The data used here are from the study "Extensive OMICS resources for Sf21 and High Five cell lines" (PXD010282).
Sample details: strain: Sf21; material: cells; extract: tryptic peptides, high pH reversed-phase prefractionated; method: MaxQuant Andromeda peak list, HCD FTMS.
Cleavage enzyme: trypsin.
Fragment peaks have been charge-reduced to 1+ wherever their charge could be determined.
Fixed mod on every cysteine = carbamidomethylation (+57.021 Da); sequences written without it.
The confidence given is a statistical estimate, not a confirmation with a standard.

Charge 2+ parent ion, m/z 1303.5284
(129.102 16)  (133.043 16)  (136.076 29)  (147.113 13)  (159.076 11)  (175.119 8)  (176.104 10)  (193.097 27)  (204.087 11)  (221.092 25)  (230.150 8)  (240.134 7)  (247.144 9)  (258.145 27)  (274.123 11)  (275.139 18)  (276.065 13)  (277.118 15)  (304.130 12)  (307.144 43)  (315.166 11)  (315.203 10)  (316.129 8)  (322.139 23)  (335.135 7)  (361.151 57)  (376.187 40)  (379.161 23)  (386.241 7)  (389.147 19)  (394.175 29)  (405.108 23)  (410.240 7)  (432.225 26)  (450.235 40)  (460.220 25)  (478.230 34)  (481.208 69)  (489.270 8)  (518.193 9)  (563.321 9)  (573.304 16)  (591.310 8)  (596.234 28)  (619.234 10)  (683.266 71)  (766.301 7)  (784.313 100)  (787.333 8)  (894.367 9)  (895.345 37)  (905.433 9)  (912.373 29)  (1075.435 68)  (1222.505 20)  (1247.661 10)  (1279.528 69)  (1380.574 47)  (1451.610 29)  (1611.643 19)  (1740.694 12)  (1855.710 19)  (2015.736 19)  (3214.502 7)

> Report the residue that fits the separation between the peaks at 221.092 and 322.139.
Observed 101.047, residue mass 101.048, matched to threonine (T).

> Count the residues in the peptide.
23 residues long.

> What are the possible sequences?
GYTGVLCDECATGFYQTSDSSCK
Certainty: high, 99%

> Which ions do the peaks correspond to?
y1-H2O+ 129.102, Imm-C(cam) 133.043, Imm-Y 136.076, y1+ 147.113, int TG 159.076, a2+ 193.097, b2+ 221.092, int TGV-H2O 240.134, int TGV 258.145, int LC 274.123, int CD 276.065, b3-H2O+ 304.130, y2+ 307.144, b3+ 322.139, b4-H2O+ 361.151, b4+ 379.161, int LCD 389.147, y3+ 394.175, int CDE 405.108, a5+ 450.235, b5-H2O+ 460.220, b5+ 478.230, y4+ 481.208, int LCDE 518.193, a6+ 563.321, b6-H2O+ 573.304, b6+ 591.310, y5+ 596.234, y6+ 683.266, y7-H2O+ 766.301, y7+ 784.313, y8-H2O+ 894.367, y8-NH3+ 895.345, y8+ 912.373, y9+ 1075.435, y10+ 1222.505, y11+ 1279.528, y12+ 1380.574, y13+ 1451.610, y14+ 1611.643, y15+ 1740.694, y16+ 1855.710, y17+ 2015.736